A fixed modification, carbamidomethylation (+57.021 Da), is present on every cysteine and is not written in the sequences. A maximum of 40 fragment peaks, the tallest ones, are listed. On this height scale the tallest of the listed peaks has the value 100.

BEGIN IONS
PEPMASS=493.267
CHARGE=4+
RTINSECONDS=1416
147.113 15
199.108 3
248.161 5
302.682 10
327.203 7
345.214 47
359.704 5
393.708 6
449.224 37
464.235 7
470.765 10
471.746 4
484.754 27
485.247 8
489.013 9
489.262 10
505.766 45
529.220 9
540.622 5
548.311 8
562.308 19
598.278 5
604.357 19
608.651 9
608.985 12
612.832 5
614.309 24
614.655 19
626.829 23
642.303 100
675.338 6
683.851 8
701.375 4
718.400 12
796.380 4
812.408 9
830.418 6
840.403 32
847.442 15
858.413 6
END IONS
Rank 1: RGNNRNGQLLENPRFGK
Certainty: probable, 90%
PTMs: none
Cleavages seen: 7 of 16
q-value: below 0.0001
Source protein: Phosphatidylinositol-3,5-bisphosphate 3-phosphatase MTMR4 (MTMR4, Q9NYA4)
Protein positions: 866-882
Observed mass: 1969.039 Da
Residues the ladder does not order: R1-Q8, P13-R14, F15-G16
Assigned peaks:
ion	m/z
y1	147.11
y5	604.36
y5++	302.68
y6	718.40
y6++	359.70
y7	847.44
b8++	449.22
b9++	505.77
b10++	562.31
b11++	626.83
b12++	683.85
b14+++	540.62
b16+++	608.65
y6-NH3	701.38
y7-NH3	830.42
b12-NH3++	675.34
precursor-NH3++++	489.01
precursor-NH3++++ isotope	489.26
b16+++ isotope	608.99

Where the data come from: Species listed for the study: Homo sapiens and Mus musculus. PAC digest on HILIC beads (KingFisher) with trypsin; nanoLC on 25 cm Aurora C18 column, 70 min gradient; Orbitrap Fusion Lumos, DIA mode (45 windows). Experimental condition: genotype: JMJD5 wild type. Protease: trypsin. The peptide ions were fragmented by HCD; the mass spectrometer was Orbitrap Fusion Lumos.